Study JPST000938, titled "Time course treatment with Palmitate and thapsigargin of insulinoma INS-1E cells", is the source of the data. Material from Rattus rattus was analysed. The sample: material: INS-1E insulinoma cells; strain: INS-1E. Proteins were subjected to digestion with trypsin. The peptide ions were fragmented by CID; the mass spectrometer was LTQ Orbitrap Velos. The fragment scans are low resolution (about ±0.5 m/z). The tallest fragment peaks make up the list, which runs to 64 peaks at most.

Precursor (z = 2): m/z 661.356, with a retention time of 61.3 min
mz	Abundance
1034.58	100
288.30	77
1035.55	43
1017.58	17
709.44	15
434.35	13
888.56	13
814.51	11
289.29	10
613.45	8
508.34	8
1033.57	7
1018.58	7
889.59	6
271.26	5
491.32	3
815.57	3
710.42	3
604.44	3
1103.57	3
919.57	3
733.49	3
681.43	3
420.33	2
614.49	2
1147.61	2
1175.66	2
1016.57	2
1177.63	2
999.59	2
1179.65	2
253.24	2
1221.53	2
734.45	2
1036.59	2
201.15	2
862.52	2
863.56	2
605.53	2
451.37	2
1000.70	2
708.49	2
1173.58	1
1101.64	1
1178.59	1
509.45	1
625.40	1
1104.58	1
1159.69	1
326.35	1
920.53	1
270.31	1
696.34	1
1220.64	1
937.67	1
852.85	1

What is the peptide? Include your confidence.
- [iTRAQ8plex]-EGW[Dioxidation]PLDIR, good, 90%

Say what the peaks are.
271.26	y_2-NH3
288.30	y_2
434.35	b_1
491.32	b_2
613.45	y_5
614.49	y_5 13C
681.43	a_3
709.44	b_3
710.42	b_3 13C
814.51	y_6-NH3
815.57	y_6-NH3 13C
888.56	y_7
889.59	y_7 13C
919.57	b_5
920.53	b_5 13C
1016.57	b_6-H2O
1017.58	b_6-NH3
1018.58	b_6-NH3 13C
1034.58	b_6
1035.55	b_6 13C
1147.61	b_7